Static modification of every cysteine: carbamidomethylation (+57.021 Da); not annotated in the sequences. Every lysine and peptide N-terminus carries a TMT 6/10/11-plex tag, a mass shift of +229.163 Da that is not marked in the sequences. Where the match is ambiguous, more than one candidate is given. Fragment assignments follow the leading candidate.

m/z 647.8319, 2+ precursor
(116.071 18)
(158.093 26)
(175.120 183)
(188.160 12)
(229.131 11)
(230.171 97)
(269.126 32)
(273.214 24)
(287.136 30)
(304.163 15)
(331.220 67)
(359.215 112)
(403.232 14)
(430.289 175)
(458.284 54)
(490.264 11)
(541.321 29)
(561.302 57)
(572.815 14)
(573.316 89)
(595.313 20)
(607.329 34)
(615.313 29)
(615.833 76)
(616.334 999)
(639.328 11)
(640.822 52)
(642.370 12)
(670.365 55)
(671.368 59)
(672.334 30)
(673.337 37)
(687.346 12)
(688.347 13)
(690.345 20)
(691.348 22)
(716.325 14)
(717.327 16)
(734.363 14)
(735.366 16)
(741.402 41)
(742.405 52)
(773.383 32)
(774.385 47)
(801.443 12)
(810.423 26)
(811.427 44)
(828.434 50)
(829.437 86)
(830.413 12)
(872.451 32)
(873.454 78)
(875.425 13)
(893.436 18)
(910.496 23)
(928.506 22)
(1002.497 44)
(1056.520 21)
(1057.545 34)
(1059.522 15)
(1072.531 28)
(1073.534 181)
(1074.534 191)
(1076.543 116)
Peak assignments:
158.093 → y1-NH3
175.120 → y1
230.171 → tag ion
287.136 → y2-NH3
304.163 → y2
331.220 → a1
359.215 → b1
403.232 → y3
430.289 → a2
458.284 → b2
490.264 → y4
541.321 → b3-CH4SO
561.302 → y5
615.833 → prec-CH4SO^2
670.365 → b4-CH4SO
672.334 → y6-H2O
690.345 → y6
734.363 → b4
741.402 → b5-CH4SO
773.383 → y7-CH4SO
828.434 → b6-CH4SO
872.451 → y8-CH4SO
ID: EVM[+15.9949]EASVER 99%
Mods: oxidation on M3 | Precursor mass error: +4.2 ppm | Matched intensity: 32% | Protein match: Chorismate synthase (aroC, B8FQ92) | Protein positions: 323-331 | Protein's organism: Desulfitobacterium hafniense

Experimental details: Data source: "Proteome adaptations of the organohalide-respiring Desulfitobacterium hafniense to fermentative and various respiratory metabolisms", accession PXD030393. Organism(s): Desulfitobacterium hafniense DCB-2. Sample conditions: strain: DCB-2; material: cells; extract: OFF-Gel peptide fraction; fraction: 01. Cleavage enzyme: trypsin. Which instrument and fragmentation? Orbitrap Fusion Lumos and HCD.